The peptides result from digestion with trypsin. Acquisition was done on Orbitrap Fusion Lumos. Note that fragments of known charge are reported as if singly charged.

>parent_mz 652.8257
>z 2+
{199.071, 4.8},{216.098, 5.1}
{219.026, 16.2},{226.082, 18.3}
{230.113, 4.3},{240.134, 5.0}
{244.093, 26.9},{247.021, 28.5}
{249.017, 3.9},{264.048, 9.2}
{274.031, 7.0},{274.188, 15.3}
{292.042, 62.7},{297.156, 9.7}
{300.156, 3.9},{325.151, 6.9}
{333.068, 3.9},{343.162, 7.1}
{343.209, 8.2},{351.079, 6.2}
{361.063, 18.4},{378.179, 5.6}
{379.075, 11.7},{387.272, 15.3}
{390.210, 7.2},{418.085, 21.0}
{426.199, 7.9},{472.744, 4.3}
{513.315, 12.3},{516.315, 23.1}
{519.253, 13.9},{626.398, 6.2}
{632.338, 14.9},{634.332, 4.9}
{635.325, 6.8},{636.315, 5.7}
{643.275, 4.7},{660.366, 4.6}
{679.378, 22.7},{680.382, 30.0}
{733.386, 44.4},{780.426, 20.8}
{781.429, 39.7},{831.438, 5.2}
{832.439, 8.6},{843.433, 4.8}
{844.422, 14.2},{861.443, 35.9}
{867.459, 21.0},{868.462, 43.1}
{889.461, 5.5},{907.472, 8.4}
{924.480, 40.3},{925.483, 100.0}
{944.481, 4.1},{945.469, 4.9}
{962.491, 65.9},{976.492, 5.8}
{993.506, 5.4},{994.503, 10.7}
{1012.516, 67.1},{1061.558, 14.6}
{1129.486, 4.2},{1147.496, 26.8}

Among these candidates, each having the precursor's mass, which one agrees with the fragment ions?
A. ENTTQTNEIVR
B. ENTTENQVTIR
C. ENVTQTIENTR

(C)

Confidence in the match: 99%
Annotation: y3 at 390.210, y4 at 519.253, y5 at 632.338, y6 at 733.386, y7 at 861.443, y8 at 962.491, y9 at 1061.558, b2 at 244.093, b3 at 343.162, y7-18 at 843.433, y7-17 at 844.422, y8-18 at 944.481, y8-17 at 945.469, y8-18^2 at 472.744, b2-18 at 226.082, b3-18 at 325.151, b4-18 at 426.199, a2 at 216.098